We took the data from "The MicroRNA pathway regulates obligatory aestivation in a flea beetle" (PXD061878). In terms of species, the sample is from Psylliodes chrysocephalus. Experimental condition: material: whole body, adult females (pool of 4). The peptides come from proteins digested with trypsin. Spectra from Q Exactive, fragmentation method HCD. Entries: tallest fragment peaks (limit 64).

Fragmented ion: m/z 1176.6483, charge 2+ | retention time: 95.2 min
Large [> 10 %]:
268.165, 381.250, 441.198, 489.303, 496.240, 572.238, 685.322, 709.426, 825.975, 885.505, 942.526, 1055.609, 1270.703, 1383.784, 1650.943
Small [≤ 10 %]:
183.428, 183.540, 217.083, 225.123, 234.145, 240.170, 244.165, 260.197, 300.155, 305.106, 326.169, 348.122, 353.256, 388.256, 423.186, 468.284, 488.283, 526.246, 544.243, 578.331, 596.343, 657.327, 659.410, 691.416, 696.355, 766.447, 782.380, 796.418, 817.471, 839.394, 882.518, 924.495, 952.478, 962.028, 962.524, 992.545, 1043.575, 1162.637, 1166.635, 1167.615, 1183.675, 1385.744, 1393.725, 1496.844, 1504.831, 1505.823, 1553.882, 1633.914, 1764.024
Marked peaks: 260.197 y2 +LK | 388.256 y3 +Q | 489.303 y4 +T | 659.410 y6 +GI | 885.505 y8 +PE | 942.526 y9 +G | 1055.609 y10 +L | 1183.675 y11 +Q | 1270.703 y12 +S | 1383.784 y13 +L | 1553.882 y15 +GI | 1650.943 y16 +P | 825.975 y16++ | 1764.024 y17 +L | 882.518 y17++ | 1166.635 y11-NH3 | 1633.914 y16-NH3 | 225.123 b2-NH3 | 326.169 b3-NH3 | 441.198 b4-NH3 | 572.238 b5-NH3 | 685.322 b6-NH3 | 782.380 b7-NH3 | 839.394 b8-NH3 | 952.478 b9-NH3 | 217.083 int. TD | 268.165 int. LPG | 300.155 int. EGI | 348.122 int. TDM | 381.250 int. LPGI | 468.284 int. PGILS | 596.343 int. PGILSQ
Candidates, best first:
#1 QITDMLPGILSQLGPEGITQLK 0.99
PTMs: none; Explained intensity: 81%; Cleavages seen: 13 of 21; Protein: Transcription factor BTF3 (PSYICH_LOCUS15410, A0A9P0GMB0); Position in protein: 93-114; Species: Psylliodes chrysocephalus; Observed mass: 2351.282 Da